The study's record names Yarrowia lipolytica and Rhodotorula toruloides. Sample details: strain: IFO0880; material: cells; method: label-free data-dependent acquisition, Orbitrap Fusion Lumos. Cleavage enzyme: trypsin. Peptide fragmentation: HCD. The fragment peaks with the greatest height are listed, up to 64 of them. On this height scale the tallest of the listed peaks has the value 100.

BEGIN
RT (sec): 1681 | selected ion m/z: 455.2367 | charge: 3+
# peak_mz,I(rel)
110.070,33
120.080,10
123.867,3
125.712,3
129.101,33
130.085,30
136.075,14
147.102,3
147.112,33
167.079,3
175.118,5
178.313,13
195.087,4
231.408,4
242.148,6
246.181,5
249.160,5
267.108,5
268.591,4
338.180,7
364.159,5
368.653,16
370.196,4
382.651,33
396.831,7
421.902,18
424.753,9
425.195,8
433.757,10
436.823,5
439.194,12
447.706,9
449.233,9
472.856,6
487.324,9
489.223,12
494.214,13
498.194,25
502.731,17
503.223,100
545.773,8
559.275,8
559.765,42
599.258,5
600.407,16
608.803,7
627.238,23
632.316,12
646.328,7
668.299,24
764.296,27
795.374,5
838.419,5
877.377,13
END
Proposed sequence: ERN(-nh3)DEHIQLVK (prob. 70%)
Precursor neutral mass: 1362.688 Da
Explained peaks:
  110.070 H immonium
  129.101 y1-H2O
  130.085 y1-NH3
  147.112 y1
  242.148 int(IQ)
  246.181 y2
  267.108 int(EH)
  382.651 b6(2+)
  424.753 y7-H2O(2+)
  433.757 y7(2+)
  439.194 b7(2+)
  449.233 parent-H2O(3+)
  487.324 y4
  494.214 b8-H2O(2+)
  498.194 b4
  503.223 b8(2+)
  559.765 b9(2+)
  600.407 y5
  627.238 b5
  764.296 b6
  877.377 b7